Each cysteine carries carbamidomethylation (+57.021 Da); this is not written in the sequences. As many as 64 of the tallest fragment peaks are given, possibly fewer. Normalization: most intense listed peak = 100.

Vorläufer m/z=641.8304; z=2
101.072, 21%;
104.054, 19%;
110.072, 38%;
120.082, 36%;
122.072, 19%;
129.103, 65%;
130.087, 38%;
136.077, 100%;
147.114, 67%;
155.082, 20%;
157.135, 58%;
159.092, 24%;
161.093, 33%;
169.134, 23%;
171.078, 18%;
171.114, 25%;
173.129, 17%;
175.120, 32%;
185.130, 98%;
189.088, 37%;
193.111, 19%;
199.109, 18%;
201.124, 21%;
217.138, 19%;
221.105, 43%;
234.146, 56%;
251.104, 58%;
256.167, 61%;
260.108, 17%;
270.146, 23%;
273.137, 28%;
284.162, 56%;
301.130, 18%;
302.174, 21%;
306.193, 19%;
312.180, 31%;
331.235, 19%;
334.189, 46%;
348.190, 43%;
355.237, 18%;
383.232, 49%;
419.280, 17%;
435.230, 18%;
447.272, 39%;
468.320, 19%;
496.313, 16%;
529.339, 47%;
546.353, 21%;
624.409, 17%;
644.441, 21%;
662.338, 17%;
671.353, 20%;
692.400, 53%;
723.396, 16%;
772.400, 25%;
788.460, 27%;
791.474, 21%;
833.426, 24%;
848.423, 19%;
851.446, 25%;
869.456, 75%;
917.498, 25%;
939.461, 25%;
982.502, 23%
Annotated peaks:
  147.11 y(1) +K
  234.15 y(2) +S
  348.19 y(3) +N
  189.09 b(2) +TS
  302.17 b(3) +L
  129.10 y(1)-H2O
  130.09 y(1)-NH3
  833.43 y(7)-NH3
  171.08 b(2)-H2O
  284.16 b(3)-H2O
  161.09 a(2)
  101.07 Q immonium
  104.05 M immonium
  120.08 F immonium
Peptide candidates:
#1 TSLMQQFVNSK - 0.99
Molecular formula: C55H91N15O18S; Monoisotopic mass: 1281.6387 Da; Mass error: +5.9 ppm; Cleavages seen: 5 of 10; Protein match: Rab family GTPase (YPT72, A0A1D8PHR9); Observed mass: 1281.646 Da

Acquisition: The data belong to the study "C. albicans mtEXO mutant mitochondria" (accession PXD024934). The sample under study is from Candida albicans. Digestion: trypsin. Note that the data were acquired on LTQ Orbitrap Elite with HCD fragmentation.